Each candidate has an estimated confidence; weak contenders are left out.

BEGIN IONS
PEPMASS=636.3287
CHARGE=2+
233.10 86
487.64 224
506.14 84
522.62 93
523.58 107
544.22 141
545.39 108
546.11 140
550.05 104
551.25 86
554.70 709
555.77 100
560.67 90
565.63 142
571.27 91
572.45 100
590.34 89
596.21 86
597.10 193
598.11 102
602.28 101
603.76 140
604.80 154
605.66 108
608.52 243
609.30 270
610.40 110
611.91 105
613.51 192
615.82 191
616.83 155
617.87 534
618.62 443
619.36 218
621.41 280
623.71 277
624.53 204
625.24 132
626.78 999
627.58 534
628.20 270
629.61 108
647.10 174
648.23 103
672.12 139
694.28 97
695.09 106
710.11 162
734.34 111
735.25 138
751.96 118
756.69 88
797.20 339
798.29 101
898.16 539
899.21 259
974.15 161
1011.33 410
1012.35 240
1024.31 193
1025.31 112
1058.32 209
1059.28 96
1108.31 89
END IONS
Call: YPLTSLGYETK (prob. 99%)
Molecular formula: C59H90N12O19
Monoisotopic mass: 1270.6445 Da
Precursor mass error: -1.3 ppm
Cleavages seen: 7 of 10
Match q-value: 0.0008
Protein: Small ribosomal subunit protein uS9c (KP509_15G045500, A0A8T2T6M5)
Residues: 138-148
Protein's organism: Ceratopteris richardii
Peak labels:
m/z 554.70: y_10 2+
m/z 898.16: y_8
m/z 1011.33: y_9
m/z 797.20: y_7
m/z 899.21: y_8 isotope
m/z 1012.35: y_9 isotope
m/z 597.10: y_5
m/z 1024.31: b_9
m/z 710.11: y_6
m/z 1025.31: b_9 isotope
m/z 798.29: y_7 isotope
m/z 1108.31: y_10 or b_10-NH3
m/z 506.14: y_9 2+

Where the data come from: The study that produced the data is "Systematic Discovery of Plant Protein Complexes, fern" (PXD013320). Sample origin: Ceratopteris richardii. Recorded for this sample: run type: fraction series; material: frond extract; extract: native extract, size exclusion chromatography. The protease used was trypsin. The spectra were recorded on Orbitrap Fusion. Fragment m/z values are accurate only to about 0.5.